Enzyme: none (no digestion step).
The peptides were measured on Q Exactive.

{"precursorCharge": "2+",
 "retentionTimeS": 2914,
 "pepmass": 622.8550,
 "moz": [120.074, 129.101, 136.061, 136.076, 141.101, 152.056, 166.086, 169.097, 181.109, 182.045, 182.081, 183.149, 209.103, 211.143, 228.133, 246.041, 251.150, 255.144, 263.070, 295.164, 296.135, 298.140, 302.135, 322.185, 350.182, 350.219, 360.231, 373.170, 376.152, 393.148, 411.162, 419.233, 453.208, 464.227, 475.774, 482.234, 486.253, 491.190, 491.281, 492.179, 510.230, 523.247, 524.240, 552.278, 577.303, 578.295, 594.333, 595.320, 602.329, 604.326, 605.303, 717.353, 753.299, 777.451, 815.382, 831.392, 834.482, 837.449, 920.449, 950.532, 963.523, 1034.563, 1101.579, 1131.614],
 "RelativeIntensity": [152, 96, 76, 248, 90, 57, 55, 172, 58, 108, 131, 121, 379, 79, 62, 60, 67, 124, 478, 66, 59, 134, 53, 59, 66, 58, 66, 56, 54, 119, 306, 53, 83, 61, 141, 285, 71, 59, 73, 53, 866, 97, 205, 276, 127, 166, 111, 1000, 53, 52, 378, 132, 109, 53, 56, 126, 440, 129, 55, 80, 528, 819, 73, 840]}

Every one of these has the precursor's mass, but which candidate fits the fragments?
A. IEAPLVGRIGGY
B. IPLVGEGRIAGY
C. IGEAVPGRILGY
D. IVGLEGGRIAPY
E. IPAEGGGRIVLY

The peptide is IPAEGGGRIVLY (E).

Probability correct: 95%
Identified fragments:
m/z 136.076: immonium Y
m/z 182.081: y1
m/z 183.149: a2
m/z 211.143: b2
m/z 295.164: y2
m/z 298.140: PAE internal
m/z 475.774: b10++
m/z 834.482: y8
m/z 950.532: b10
m/z 963.523: y9
m/z 1034.563: y10
m/z 1131.614: y11